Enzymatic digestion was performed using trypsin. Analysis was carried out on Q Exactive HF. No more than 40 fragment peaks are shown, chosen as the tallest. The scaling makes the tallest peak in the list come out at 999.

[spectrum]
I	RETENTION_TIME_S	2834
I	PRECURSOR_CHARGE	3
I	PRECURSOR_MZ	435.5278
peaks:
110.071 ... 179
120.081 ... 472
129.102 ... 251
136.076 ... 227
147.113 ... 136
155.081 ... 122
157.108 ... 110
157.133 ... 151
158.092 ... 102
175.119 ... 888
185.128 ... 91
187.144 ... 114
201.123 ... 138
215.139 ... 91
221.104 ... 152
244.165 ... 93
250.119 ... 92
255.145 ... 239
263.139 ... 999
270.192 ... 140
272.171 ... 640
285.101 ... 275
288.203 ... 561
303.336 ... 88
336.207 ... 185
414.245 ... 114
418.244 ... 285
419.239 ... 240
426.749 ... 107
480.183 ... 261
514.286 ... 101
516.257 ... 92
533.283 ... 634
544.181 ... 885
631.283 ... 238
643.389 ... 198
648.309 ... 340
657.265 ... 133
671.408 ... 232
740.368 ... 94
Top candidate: HM[Oxidation]SGDIDNFPR 0.99
Modified residues: oxidation on M2; Elemental formula: C54H81N17O19S; Share of listed intensity explained: 56%; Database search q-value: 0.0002; Precursor neutral mass: 1303.562 Da
Peak labels: 175.12 is y1; 272.17 is y2; 419.24 is y3; 533.28 is y4; 648.31 is y5; 285.10 is b2; 544.18 is b5; 657.27 is b6; 157.11 is y1-H2O; 158.09 is y1-NH3; 255.15 is y2-NH3; 516.26 is y4-NH3; 631.28 is y5-NH3; 221.10 is b2-CH4SO; 480.18 is b5-CH4SO; 110.07 is immonium H; 120.08 is immonium F